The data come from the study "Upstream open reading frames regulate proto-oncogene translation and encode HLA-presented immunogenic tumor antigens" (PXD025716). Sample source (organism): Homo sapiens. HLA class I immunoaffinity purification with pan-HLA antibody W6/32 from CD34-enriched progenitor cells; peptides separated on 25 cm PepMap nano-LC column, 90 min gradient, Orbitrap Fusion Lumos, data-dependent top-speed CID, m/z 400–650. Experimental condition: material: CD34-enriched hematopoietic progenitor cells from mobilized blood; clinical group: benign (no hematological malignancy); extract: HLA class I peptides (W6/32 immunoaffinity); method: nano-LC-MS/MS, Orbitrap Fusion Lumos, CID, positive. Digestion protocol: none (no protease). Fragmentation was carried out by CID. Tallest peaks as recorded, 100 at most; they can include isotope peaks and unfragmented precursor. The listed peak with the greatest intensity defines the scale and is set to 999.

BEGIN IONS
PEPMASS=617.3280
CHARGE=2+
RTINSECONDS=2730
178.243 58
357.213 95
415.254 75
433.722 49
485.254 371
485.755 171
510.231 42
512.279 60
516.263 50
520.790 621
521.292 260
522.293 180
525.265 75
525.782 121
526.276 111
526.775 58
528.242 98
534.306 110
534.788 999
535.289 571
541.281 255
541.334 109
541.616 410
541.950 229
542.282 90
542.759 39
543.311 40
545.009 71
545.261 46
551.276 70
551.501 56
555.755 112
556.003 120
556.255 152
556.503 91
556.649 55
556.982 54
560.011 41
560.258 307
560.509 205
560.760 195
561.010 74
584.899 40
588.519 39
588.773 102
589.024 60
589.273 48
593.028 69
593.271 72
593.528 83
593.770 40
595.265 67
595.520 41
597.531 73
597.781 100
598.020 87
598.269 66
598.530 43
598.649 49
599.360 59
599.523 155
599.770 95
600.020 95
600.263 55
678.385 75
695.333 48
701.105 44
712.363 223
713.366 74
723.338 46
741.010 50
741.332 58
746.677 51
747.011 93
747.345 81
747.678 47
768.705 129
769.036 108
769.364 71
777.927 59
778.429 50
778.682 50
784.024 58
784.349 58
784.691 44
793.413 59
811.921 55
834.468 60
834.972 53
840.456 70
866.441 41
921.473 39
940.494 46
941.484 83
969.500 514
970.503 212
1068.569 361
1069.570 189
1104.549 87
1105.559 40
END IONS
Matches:
1) ALQQDGVKEVF - very strong
Modifications: none; Calculated monoisotopic mass: 1232.6401 Da; Mass error: +1.1 ppm; Bonds covered: 8 of 10; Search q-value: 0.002; Organism: Homo sapiens
Interpreted peaks: int. VKE (357.213), b9²⁺ (485.254), b9²⁺ iso1 (485.755), y9-H2O²⁺ (516.263), y9²⁺ (525.265), b10-H2O²⁺ (525.782), b10-NH3²⁺ (526.276), b10-NH3²⁺ iso1 (526.775), b10²⁺ (534.788), b10²⁺ iso1 (535.289), y6 (678.385), b7-NH3 (695.333), b7 (712.363), b7 iso1 (713.366), y7 (793.413), b8 (840.456), y8 (921.473), b9 (969.500), b9 iso1 (970.503), b10 (1068.569), b10 iso1 (1069.570)